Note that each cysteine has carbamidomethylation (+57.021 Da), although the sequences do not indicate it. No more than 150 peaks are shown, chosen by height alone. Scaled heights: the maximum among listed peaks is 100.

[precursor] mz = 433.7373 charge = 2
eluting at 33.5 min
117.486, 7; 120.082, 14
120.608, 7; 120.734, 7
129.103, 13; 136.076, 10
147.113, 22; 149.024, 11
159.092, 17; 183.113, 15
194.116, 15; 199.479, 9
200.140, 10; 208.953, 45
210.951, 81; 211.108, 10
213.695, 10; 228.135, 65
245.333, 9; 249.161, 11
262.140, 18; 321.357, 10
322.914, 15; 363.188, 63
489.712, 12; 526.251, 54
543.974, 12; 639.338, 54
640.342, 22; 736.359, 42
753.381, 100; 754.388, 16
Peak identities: y1 147.113; y2 262.140; y3 363.188; y4 526.251; y5 639.338; y6 753.381; b2 228.135; y1-H2O 129.103; y6-NH3 736.359; b2-NH3 211.108; a2 200.140; immonium Y 136.076; y5+i 640.342; y6+i 754.388
Call: INLYTDK, probability 99%
Modifications: none
Formula: C39H63N9O13
Source protein: TATA-binding protein-associated factor 2N (TAF15, Q92804)
Position in protein: 271-277
Neutral mass: 865.460 Da
Order taken from the database: none

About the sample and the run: Origin (species): Homo sapiens. The fragments were produced by HCD.